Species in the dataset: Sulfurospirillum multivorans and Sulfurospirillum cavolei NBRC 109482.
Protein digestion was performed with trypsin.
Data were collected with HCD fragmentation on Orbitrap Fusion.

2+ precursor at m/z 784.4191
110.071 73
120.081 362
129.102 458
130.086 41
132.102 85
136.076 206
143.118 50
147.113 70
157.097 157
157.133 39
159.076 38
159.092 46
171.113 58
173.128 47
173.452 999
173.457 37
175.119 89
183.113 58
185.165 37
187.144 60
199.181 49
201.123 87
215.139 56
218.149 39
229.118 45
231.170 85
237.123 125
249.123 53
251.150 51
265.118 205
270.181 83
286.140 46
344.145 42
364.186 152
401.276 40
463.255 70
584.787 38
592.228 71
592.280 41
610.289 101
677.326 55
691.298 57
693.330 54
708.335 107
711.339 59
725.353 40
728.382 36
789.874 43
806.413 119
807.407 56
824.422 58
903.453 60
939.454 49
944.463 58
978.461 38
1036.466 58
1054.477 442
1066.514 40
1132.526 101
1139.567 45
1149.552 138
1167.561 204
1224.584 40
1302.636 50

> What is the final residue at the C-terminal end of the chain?
Leucine or isoleucine, written L/I.

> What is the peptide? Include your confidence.
TYVVM[+15.9949]TIDDILGVL
Posterior probability: 99%

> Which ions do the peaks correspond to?
1054.48 = b9 | 136.08 = imm(Y) | 265.12 = b2 | 1167.56 = b10 | 364.19 = b3 | 1149.55 = b10-H2O | 237.12 = a2 | 806.41 = b7-H2O | 610.29 = b5 | 132.10 = y1 | 231.17 = y2 | 270.18 = y3-H2O | 463.26 = b4 | 711.34 = b6 | 824.42 = b7 | 1036.47 = b9-H2O | 693.33 = b6-H2O | 939.45 = b8 | 1139.57 = a10 | 344.15 = int(IDD) | 592.28 = b5-H2O | 401.28 = y4